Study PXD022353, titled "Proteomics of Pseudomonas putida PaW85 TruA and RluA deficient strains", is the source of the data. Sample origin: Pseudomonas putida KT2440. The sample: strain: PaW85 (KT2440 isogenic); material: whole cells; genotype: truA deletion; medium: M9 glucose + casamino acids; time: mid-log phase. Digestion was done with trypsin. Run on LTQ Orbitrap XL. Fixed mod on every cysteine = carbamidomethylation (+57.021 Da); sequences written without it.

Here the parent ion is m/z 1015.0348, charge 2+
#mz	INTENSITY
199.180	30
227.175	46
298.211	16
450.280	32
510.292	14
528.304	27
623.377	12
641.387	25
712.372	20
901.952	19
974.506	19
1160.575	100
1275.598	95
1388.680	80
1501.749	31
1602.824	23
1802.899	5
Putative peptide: LLAETLLDGEYVFDRFK
Assignment confidence: firm
Molecular formula: C95H145N21O28
Calculated monoisotopic mass: 2028.0568 Da
Cleavages seen: 10 of 16
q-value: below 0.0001
Protein match: Probable cytosol aminopeptidase (pepA, Q88P73)
Protein positions: 129-145
Organism: Pseudomonas putida
Peak annotations: y(9) = 1160.575, y(10) = 1275.598, y(11) = 1388.680, b(2) = 227.175, y(3) = 450.280, y(12) = 1501.749, a(2) = 199.180, b(5) = 528.304, b(6) = 641.387, y(13) = 1602.824, y(5) = 712.372, y(15)++ = 901.952, y(7) = 974.506, b(3) = 298.211, b(5)-H2O = 510.292, b(6)-H2O = 623.377, y(15) = 1802.899